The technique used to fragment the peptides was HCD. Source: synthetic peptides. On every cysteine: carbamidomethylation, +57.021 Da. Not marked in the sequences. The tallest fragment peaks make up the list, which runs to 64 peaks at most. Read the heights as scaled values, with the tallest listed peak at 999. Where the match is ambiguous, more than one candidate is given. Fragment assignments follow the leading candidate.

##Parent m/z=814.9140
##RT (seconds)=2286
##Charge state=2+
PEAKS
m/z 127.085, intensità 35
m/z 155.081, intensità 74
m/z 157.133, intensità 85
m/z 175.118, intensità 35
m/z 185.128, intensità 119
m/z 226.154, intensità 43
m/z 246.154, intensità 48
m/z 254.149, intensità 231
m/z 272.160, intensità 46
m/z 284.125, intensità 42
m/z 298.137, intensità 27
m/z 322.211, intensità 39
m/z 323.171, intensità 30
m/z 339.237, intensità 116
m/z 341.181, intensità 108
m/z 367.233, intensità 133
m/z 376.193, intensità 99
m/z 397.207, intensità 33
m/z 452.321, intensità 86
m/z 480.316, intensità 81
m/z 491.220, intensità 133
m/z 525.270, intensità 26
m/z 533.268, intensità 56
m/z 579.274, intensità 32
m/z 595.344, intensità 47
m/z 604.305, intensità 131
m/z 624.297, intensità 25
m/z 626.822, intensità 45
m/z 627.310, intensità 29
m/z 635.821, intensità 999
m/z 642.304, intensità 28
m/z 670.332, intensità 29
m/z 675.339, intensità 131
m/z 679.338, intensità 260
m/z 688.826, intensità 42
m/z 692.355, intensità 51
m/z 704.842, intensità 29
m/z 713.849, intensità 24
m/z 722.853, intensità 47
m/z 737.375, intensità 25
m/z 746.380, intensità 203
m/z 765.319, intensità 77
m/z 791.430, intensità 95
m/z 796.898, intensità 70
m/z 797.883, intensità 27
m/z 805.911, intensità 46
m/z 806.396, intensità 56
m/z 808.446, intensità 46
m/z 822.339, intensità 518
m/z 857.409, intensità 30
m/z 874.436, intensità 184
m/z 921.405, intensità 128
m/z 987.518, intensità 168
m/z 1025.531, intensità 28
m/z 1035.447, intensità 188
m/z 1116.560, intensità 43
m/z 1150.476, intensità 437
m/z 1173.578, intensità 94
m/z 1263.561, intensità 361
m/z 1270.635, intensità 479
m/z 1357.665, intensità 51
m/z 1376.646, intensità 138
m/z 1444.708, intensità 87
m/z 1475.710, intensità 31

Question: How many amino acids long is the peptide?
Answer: Residues: 16.

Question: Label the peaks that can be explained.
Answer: y1 +R at 175.118, y3 +SN at 376.193, y4 +D at 491.220, y5 +I at 604.305, y6 +A at 675.339, y7 +A at 746.380, y8 +Q at 874.436, y9 +L at 987.518, y10 +E at 1116.560, y11 +G at 1173.578, y12 +P at 1270.635, y12²⁺ at 635.821, y13 +S at 1357.665, y13²⁺ at 679.338, y14 +S at 1444.708, y14²⁺ at 722.853, b2 +AL at 185.128, b3 +S at 272.160, b7 at 642.304, b11 at 1025.531, y8-NH3 at 857.409, y12-H2O²⁺ at 626.822, y12-NH3²⁺ at 627.310, y13-H2O²⁺ at 670.332, y14-H2O²⁺ at 713.849, b3-H2O at 254.149, b4-H2O at 341.181, b7-H2O at 624.297, b8-H2O at 737.375, a2 at 157.133, p-H2O²⁺ at 805.911, p-NH3²⁺ at 806.396, PG-CO internal at 127.085, PG internal at 155.081, PGE internal at 284.125, PGEL internal at 397.207

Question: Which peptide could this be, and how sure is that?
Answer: {"ALSSPGELQAAIDSNR": "99%"}